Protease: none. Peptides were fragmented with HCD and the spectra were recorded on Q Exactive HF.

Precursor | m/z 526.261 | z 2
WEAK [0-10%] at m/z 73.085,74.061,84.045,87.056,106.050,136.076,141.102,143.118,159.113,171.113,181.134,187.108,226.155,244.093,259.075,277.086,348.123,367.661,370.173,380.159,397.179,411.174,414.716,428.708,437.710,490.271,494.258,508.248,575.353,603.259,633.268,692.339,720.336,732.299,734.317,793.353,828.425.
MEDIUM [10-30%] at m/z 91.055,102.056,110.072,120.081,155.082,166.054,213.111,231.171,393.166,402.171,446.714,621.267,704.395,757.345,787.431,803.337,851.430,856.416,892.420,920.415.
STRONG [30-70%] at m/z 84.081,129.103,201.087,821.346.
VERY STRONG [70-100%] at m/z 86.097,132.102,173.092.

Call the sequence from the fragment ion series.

The precursor at m/z 526.261, charge 2+, has a neutral mass of 1050.507 Da.

From the C-terminus, the y series, with water plus one proton (19.018) as its origin:
y1 132.102: +113.084 = L/I
y2 231.171: +99.069 = V
y 575.353: +344.182 = a gap, not read here
y 704.395: +129.042 = E
y 851.430: +147.035 = M(+15.99)
Last y ion to MH+: 200.08 = possibly A + E

The b ladder begins at 1.007 (a proton) and is read from the N-terminus:
b2 201.087: +200.080 = possibly A + E, or C + P
b3 348.123: +147.036 = M(+15.99)
b5 633.268: +285.145 = possibly E + R, or V + W
b6 734.317: +101.049 = T
b7 821.346: +87.029 = S
b8 920.415: +99.069 = V
From the last b ion to the whole peptide (MH+ - H2O): 113.09 = L/I

b 633.268 plus y 575.353 differs from the neutral mass plus two protons by 156.10 = R

Result: (200.080 Da)M(+15.99)ERTSVL, incomplete where a mass is shown. Mass does not tell L from I, so L stands for either.

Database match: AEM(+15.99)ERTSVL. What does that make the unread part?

200.080 Da is AE, whose residues add up to 200.080.
Peptide mass: 1050.502 Da (calculated).

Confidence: 0.99
Fragment annotation:
132.10  y1
231.17  y2
575.35  y5
704.40  y6
851.43  y7
201.09  b2
348.12  b3
633.27  b5
734.32  b6
367.66  b6 2+
821.35  b7
411.17  b7 2+
920.42  b8
787.43  y7-CH4SO
757.35  b7-CH4SO
803.34  b7-H2O
402.17  b7-H2O 2+
856.42  b8-CH4SO
173.09  a2
793.35  a7
892.42  a8
494.26  precursor-CH4SO 2+
159.11  int. SV-CO
187.11  int. SV
259.08  int. EM(+15.99)-H2O
277.09  int. EM(+15.99)
74.06  imm. T
84.05  imm. E-H2O
86.10  imm. L/I
102.06  imm. E